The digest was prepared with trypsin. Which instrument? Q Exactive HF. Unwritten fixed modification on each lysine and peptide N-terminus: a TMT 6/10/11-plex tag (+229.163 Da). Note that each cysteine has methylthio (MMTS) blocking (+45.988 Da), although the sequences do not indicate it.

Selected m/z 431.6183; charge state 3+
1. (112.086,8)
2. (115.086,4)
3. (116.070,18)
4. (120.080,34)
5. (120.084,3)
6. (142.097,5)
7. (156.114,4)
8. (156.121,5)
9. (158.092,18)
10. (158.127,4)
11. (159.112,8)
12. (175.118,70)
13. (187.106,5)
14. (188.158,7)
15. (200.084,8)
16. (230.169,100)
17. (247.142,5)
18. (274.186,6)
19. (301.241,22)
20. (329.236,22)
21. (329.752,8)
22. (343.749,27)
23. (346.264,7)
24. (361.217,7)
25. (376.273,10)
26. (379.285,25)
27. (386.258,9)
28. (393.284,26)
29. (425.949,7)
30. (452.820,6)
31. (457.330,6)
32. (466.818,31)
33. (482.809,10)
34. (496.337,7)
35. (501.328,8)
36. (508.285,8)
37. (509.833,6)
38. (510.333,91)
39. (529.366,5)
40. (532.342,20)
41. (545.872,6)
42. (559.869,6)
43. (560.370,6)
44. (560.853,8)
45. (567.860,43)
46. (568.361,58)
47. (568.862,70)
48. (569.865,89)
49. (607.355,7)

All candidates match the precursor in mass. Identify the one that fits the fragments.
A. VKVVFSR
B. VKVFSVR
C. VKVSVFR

B (VKVFSVR). Matched ions (b and y): 8 for A, 12 for B and 8 for C.

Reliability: near certain, 99%
Interpreted peaks:
- 175.118: y1
- 274.186: y2
- 361.217: y3
- 508.285: y4
- 607.355: y5
- 482.809: y6++
- 329.236: b1
- 343.749: b2++
- 393.284: b3++
- 466.818: b4++
- 510.333: b5++
- 559.869: b6++
- 158.092: y1-NH3
- 501.328: b5-H2O++
- 301.241: a1
- 159.112: internal-SV-CO
- 187.106: internal-SV
- 247.142: internal-VF
- 457.330: internal-KV
- 112.086: immonium R-NH3
- 120.080: immonium F
- 230.169: intact tag
- 560.370: b6++ M+1